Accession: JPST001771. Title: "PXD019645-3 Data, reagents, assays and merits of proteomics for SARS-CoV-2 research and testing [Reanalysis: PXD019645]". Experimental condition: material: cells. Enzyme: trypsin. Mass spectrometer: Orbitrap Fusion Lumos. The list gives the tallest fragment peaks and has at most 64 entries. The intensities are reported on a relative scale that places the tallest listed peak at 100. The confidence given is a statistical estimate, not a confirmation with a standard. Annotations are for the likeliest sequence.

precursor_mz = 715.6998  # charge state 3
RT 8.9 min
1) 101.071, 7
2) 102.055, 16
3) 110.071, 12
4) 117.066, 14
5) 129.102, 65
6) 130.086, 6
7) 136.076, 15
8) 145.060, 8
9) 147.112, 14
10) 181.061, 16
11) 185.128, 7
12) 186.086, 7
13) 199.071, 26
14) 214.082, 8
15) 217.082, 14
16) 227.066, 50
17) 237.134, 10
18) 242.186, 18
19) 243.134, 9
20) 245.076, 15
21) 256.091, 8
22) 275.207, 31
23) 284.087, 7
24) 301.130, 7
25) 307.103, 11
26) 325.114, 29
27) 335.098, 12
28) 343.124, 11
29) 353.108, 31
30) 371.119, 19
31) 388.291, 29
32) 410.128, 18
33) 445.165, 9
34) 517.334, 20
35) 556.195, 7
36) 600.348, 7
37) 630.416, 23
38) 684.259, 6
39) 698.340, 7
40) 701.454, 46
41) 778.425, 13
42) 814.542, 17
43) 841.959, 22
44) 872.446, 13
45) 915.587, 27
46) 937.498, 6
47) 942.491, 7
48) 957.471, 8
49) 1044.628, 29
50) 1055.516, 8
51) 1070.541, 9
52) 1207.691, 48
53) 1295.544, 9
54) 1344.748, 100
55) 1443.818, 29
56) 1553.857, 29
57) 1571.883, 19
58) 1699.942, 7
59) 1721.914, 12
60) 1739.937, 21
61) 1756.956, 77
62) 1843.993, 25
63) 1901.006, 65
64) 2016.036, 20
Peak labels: 147.112 [y1+ +K], 275.207 [y2+ +K], 388.291 [y3+ +L], 517.334 [y4+ +E], 630.416 [y5+ +L], 701.454 [y6+ +A], 814.542 [y7+ +L], 915.587 [y8+ +T], 1044.628 [y9+ +E], 1207.691 [y10+ +Y], 1344.748 [y11+ +H], 1443.818 [y12+ +V], 1571.883 [y13+ +Q], 1699.942 [y14+ +Q], 1756.956 [y15+ +G], 1843.993 [y16+ +S], 1901.006 [y17+ +G], 2016.036 [y18+ +D], 245.076 [b2+ +ED], 129.102 [y1-H2O+], 130.086 [y1-NH3+], 1553.857 [y13-H2O+], 841.959 [y14-NH3++], 1739.937 [y15-NH3+], 942.491 [y17-NH3++], 227.066 [b2-H2O+], 284.087 [b3-H2O+], 371.119 [b4-H2O+], 556.195 [b6-H2O+], 684.259 [b7-H2O+], 102.055 [a1+], 217.082 [a2+], 117.066 [int GS-CO], 145.060 [int GS], 185.128 [int LA], 186.086 [int GQ], 237.134 [int VH], 242.186 [int LK], 243.134 [int LE], 301.130 [int HY], 101.071 [Imm-Q], 110.071 [Imm-H], 136.076 [Imm-Y]
First choice: EDGSGQQVHYETLALELKK (confident)
Molecular formula: C93H149N25O33
Theoretical neutral mass: 2144.0750 Da
Matched intensity: 79%
Stretches of unproven order: none